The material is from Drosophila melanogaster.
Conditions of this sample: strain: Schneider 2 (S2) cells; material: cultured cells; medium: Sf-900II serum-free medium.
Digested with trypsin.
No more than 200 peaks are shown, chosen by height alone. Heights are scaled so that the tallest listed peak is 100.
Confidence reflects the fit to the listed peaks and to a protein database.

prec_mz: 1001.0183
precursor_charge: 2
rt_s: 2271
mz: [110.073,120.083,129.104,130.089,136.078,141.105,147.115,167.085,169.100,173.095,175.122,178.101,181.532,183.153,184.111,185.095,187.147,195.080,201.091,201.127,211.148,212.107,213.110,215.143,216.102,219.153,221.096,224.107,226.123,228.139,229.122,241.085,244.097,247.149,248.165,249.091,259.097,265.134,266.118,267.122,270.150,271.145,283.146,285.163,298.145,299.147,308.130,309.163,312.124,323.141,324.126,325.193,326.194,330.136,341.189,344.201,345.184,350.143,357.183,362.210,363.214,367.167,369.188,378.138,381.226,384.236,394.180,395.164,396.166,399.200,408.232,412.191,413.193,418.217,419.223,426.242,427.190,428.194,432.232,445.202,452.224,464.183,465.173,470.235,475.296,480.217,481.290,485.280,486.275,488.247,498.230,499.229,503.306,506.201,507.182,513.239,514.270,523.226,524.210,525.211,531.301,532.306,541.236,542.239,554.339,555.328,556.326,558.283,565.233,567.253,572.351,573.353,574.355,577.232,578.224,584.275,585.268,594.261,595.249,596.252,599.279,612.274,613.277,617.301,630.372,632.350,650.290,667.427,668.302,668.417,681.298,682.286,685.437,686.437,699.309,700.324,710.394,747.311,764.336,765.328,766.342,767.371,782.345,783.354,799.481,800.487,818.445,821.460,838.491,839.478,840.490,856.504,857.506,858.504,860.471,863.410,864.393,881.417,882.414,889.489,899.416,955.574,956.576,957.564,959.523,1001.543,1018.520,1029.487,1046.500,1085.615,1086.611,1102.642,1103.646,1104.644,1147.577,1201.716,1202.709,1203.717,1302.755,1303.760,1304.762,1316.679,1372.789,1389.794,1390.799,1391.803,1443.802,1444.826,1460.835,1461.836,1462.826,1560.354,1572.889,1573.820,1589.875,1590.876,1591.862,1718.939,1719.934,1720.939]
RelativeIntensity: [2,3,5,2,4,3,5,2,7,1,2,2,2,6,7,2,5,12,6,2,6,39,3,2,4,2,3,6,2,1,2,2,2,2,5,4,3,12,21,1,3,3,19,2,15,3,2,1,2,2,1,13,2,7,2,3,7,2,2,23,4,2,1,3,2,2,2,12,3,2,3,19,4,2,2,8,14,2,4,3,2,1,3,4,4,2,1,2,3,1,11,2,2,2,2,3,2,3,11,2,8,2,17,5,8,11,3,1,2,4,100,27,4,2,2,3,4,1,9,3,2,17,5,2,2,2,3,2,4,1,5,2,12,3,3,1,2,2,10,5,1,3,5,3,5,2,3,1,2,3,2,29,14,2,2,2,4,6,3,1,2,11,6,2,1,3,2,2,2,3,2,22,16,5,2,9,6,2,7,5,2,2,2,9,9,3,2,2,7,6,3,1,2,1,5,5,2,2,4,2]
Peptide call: NPAEEASTVFVGNLPINTK
Confidence: firm
Modified residues: none; Theoretical neutral mass: 2000.0215 Da; Error: +0.3 ppm; Intensity explained: 79%; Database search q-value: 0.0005; Neutral mass: 2000.022 Da
Peak assignments: immonium F at 120.083; y1-H2O at 129.104; y1-NH3 at 130.089; internal PA-CO at 141.105; y1 at 147.115; internal PA at 169.100; internal AE-CO at 173.095; internal LP-CO at 183.153; a2 at 184.111; b2-NH3 at 195.080; internal AE at 201.091; internal TV at 201.127; internal LP at 211.148; b2 at 212.107; b2+i at 213.110; internal NT at 216.102; internal VF-CO at 219.153; internal NL at 228.139; internal EE-H2O at 241.085; internal VF at 247.149; y2 at 248.165; internal EE at 259.097; b3-H2O at 265.134; b3-NH3 at 266.118; b3-NH3+i at 267.122; internal VGN at 271.145; b3 at 283.146; internal GNL at 285.163; internal PAE at 298.145; internal PAE+i at 299.147; internal AEE-H2O at 312.124; internal NLP at 325.193; internal NLP+i at 326.194; internal AEE at 330.136; y3-H2O at 344.201; y3-NH3 at 345.184; y3 at 362.210; y3+i at 363.214; b4-H2O at 394.180; b4-NH3 at 395.164; b4-NH3+i at 396.166; b4 at 412.191; b4+i at 413.193; internal FVGN at 418.217; internal PINT at 426.242; internal PAEE at 427.190; internal PAEE+i at 428.194; y4 at 475.296; internal PAEEA at 498.230; internal PAEEA+i at 499.229; a5 at 513.239; b5-H2O at 523.226; b5-NH3 at 524.210; b5-NH3+i at 525.211; b5 at 541.236; b5+i at 542.239; y5-H2O at 554.339; y5-NH3 at 555.328; y5-NH3+i at 556.326; y5 at 572.351; y5+i at 573.353; y5+2i at 574.355; a6 at 584.275; b6-H2O at 594.261; b6-NH3 at 595.249; b6-NH3+i at 596.252; b6 at 612.274; b6+i at 613.277; y6-H2O at 667.427; b7-H2O at 681.298; b7-NH3 at 682.286; y6 at 685.437; y6+i at 686.437; b7 at 699.309; b8-H2O at 782.345; b8-H2O+i at 783.354; y7 at 799.481; y7+i at 800.487; y8-H2O at 838.491; y8-NH3 at 839.478; y8 at 856.504; y8+i at 857.506; y8+2i at 858.504; b9-H2O at 881.417; b9-H2O+i at 882.414; y9 at 955.574; y9+i at 956.576; b10 at 1046.500; y10-NH3 at 1085.615; y10-NH3+i at 1086.611; y10 at 1102.642; y10+i at 1103.646; y10+2i at 1104.644; y11 at 1201.716; y11+i at 1202.709; y11+2i at 1203.717; y12 at 1302.755; y12+i at 1303.760; y12+2i at 1304.762; y13 at 1389.794; y13+i at 1390.799; y13+2i at 1391.803; y14-NH3 at 1443.802; y14 at 1460.835; y14+i at 1461.836; y15 at 1589.875; y15+i at 1590.876; y16 at 1718.939; y16+i at 1719.934; y16+2i at 1720.939